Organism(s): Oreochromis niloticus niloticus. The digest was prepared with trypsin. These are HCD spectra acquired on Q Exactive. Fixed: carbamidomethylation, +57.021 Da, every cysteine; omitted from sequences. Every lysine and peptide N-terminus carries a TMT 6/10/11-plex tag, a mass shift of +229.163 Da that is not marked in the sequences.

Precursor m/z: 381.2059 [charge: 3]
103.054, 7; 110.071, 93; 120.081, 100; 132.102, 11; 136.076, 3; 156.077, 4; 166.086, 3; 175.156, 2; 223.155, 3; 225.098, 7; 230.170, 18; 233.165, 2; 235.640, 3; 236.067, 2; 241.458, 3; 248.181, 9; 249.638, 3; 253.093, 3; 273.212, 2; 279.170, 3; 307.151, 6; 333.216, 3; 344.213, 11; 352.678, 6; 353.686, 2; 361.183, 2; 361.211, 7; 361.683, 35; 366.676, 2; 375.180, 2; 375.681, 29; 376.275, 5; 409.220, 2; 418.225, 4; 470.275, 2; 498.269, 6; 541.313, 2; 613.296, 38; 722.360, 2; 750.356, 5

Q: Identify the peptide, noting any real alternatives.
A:
#1 MHDHIFL (98%)

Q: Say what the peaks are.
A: 120.08 -> F immonium; 110.07 -> H immonium; 613.30 -> b3; 375.68 -> b4²⁺; 230.17 -> whole tag; 132.10 -> y1; 361.21 -> b1; 225.10 -> int HD-CO; 498.27 -> b2; 307.15 -> b3²⁺; 750.36 -> b4; 253.09 -> int HD; 279.17 -> y2; 333.22 -> a1; 249.64 -> b2²⁺; 722.36 -> a4; 366.68 -> b4-H2O²⁺; 470.28 -> a2

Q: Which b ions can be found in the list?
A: b1, b2, b3 and b4.

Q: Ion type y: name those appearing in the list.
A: y1 and y2.

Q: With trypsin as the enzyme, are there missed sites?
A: No, none.

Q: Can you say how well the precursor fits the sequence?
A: The error is +0.5 ppm, given a calculated m/z of 381.2057.